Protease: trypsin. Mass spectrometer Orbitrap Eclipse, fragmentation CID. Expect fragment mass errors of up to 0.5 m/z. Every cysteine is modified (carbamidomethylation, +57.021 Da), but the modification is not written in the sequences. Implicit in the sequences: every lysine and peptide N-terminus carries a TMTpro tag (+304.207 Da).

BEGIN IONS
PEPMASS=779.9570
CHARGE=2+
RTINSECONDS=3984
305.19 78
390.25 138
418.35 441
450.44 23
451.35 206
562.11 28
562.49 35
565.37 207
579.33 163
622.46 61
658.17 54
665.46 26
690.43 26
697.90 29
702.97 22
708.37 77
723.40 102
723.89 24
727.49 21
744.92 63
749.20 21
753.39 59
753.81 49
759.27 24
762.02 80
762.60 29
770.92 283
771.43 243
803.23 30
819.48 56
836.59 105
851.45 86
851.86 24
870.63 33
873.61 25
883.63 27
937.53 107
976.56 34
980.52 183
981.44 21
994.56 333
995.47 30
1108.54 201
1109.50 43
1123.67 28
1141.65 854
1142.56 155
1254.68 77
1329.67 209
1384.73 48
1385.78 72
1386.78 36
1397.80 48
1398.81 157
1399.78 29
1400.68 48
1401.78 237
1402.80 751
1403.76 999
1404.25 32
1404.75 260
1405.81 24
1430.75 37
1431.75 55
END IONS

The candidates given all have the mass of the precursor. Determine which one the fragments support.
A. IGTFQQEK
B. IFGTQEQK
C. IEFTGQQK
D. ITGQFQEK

It's B: IFGTQEQK.

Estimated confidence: confident, 99%
Peaks accounted for:
451.35	y1
579.33	y2
708.37	y3
836.59	y4
937.53	y5
994.56	y6
1141.65	y7
418.35	b1
565.37	b2
622.46	b3
723.40	b4
851.45	b5
980.52	b6
1108.54	b7
690.43	y3-H2O
819.48	y4-NH3
976.56	y6-H2O
1123.67	y7-H2O
390.25	a1
770.92	parent-H2O(2+)
981.44	b6 isotope
995.47	y6 isotope
1109.50	b7 isotope
1142.56	y7 isotope